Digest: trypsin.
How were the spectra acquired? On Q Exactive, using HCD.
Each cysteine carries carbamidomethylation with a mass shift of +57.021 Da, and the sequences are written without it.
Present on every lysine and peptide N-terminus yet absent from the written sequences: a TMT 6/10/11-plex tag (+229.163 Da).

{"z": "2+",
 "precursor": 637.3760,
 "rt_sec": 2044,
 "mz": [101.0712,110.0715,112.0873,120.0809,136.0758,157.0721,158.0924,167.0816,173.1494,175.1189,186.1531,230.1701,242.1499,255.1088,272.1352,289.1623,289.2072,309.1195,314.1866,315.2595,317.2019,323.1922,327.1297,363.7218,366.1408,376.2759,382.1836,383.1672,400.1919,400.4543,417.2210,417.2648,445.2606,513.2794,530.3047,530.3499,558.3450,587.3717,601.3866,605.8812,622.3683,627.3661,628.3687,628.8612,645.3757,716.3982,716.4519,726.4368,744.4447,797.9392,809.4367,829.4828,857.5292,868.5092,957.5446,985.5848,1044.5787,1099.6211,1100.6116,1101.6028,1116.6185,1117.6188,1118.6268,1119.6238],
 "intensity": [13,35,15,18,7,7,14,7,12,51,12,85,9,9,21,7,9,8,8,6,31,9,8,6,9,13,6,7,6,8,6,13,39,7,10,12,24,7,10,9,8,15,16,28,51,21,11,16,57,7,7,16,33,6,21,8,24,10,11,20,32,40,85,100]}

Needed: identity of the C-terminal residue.
Arginine, R.

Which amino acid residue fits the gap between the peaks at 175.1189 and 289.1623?
Between the peaks lies a gap of 114.0434, matching asparagine (N), for which the residue mass is 114.0429.

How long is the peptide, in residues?
9 amino acid residues.

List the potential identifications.
SQISVLQNR, near certain

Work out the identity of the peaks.
imm. Q = 101.0712 | imm. R-NH3 = 112.0873 | y(1)-NH3+ = 158.0924 | y(1)+ = 175.1189 | tag ion = 230.1701 | internal-QI = 242.1499 | y(2)-NH3+ = 272.1352 | y(2)+ = 289.1623 | a(1)+ = 289.2072 | b(1)+ = 317.2019 | y(3)-NH3+ = 400.1919 | y(3)+ = 417.2210 | a(2)+ = 417.2648 | b(2)+ = 445.2606 | y(4)-NH3+ = 513.2794 | y(4)+ = 530.3047 | a(3)+ = 530.3499 | b(3)+ = 558.3450 | b(4)-H2O+ = 627.3661 | precursor-H2O++ = 628.3687 | precursor-NH3++ = 628.8612 | b(4)+ = 645.3757 | y(6)+ = 716.3982 | a(5)+ = 716.4519 | b(5)-H2O+ = 726.4368 | b(5)+ = 744.4447 | y(7)+ = 829.4828 | b(6)+ = 857.5292 | y(8)+ = 957.5446 | b(7)+ = 985.5848 | b(8)+ = 1099.6211

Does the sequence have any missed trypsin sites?
There are none.

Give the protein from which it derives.
Alpha-mannosidase (Man2a2, A0A0G2JWG1), residues 45 to 53.